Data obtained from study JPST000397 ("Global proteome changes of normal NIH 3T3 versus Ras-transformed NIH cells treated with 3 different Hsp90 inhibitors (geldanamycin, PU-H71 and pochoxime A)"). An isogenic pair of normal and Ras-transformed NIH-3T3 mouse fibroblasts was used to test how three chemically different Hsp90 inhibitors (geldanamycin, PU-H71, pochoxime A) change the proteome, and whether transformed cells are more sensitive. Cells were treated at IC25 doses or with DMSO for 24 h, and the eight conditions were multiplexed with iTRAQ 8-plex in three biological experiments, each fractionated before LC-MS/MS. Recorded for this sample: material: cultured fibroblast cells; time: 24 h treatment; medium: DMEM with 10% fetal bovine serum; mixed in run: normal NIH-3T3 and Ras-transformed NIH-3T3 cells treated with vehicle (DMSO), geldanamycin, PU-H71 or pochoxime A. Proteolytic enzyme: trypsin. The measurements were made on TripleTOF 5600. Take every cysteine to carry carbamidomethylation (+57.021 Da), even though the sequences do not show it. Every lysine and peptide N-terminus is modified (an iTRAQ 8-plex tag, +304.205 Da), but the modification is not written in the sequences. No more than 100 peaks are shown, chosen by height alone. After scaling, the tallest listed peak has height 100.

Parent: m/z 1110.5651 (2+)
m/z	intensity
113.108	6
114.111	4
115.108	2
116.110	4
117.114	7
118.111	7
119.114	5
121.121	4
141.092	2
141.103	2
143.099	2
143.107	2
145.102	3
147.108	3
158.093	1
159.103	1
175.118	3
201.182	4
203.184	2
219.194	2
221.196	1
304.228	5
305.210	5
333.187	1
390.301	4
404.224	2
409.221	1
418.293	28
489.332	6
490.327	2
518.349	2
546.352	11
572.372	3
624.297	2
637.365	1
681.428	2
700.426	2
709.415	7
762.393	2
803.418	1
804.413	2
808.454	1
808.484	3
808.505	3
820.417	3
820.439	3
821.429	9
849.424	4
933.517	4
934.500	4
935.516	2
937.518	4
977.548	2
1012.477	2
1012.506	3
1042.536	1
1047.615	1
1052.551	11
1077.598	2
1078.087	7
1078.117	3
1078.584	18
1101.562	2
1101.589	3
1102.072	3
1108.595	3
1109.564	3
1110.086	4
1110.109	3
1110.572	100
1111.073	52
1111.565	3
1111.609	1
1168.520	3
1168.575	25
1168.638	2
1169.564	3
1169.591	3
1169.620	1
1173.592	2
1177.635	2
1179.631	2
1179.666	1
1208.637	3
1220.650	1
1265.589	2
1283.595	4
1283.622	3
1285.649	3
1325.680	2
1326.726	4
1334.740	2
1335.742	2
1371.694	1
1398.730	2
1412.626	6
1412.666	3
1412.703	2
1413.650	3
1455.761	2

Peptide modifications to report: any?
No modification to report.

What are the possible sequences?
LQYVEDGVYSMQVASAR
Probability correct: 99%
Also possible: none found

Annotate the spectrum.
tag reporter (113.108) | tag reporter (114.111) | tag reporter (115.108) | tag reporter (116.110) | tag reporter (117.114) | tag reporter (118.111) | tag reporter (119.114) | tag reporter (121.121) | y1-NH3 (158.093) | y1 (175.118) | intact tag (305.210) | y3 (333.187) | a1 (390.301) | y4 (404.224) | b1 (418.293) | a2 (518.349) | b2 (546.352) | a3 (681.428) | b3 (709.415) | y7 (762.393) | b4 (808.484) | y8 (849.424) | b5 (937.518) | y9 (1012.477) | b6 (1052.551) | prec-H2O++ (1101.562) | prec-H2O++ iso1 (1102.072) | y11 (1168.575) | b8 (1208.637) | y12-H2O (1265.589) | y12 (1283.595) | b9 (1371.694) | y13 (1412.626)

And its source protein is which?
Cytoskeleton-associated protein 4 (Ckap4, Q8BMK4), residues 393 to 409.

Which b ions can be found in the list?
b1, b2, b3, b4, b5, b6, b8 and b9.

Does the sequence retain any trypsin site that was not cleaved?
The peptide contains none.

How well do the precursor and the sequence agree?
The theoretical m/z is 1110.5672, which gives an error of -1.9 ppm.